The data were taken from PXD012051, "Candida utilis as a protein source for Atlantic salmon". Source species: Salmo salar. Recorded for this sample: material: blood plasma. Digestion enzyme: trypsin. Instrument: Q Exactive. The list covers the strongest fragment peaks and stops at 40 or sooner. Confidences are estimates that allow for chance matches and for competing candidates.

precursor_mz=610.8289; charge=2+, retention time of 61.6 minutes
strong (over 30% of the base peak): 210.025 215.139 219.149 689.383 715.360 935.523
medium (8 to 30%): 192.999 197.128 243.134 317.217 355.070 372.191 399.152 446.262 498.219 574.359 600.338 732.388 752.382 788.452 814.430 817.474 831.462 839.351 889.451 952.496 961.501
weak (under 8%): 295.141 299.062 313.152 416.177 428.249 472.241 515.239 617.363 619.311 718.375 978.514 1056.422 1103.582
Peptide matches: {"EIFVDK[Carbamyl]EVAK": 0.85}
Molecular formula: C55H89N13O18
Calculated mass: 1219.6449 Da
Error: -1.3 ppm
Backbone bonds with an ion: 6 of 9
Measured neutral mass: 1219.643 Da
Peaks accounted for: 215.139 -> a2; 715.360 -> y6-NH3; 243.134 -> b2; 732.388 -> y6; 814.430 -> y7-NH3; 317.217 -> y3; 961.501 -> y8-NH3; 372.191 -> b3-H2O; 446.262 -> y4; 831.462 -> y7; 600.338 -> y5-NH3; 416.177 -> internal DK[Carbamyl]E; 978.514 -> y8; 428.249 -> y4-H2O; 617.363 -> y5